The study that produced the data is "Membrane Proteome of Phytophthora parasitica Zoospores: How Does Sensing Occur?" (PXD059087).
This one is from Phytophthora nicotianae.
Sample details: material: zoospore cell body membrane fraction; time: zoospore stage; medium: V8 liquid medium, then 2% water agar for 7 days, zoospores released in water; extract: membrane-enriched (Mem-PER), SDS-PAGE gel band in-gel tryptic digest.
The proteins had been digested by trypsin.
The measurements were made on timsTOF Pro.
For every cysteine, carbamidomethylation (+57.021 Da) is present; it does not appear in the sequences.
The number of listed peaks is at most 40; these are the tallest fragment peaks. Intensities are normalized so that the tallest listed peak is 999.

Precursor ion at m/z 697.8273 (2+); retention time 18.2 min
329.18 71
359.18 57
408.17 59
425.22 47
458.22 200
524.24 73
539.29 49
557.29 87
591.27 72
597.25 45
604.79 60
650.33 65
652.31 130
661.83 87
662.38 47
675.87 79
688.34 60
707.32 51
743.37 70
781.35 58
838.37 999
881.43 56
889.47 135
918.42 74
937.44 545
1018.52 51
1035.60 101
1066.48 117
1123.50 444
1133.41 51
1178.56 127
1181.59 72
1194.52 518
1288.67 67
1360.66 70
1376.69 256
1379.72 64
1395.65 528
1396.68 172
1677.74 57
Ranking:
1. SLAGEVGEEYNAR (firm)
Elemental formula: C58H91N17O23; Calculated monoisotopic mass: 1393.6474 Da; Precursor error: -5.2 ppm; Share of listed intensity explained: 39%; Cleavages seen: 5 of 12; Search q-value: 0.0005; Observed mass: 1393.640 Da; Stretches of unproven order: S1-A3, E8-R13
Matched peaks:
* 838.37 = y7
* 937.44 = y8
* 1123.50 = y10
* 1066.48 = y9
* 557.29 = b6
* 329.18 = b4
* 781.35 = y6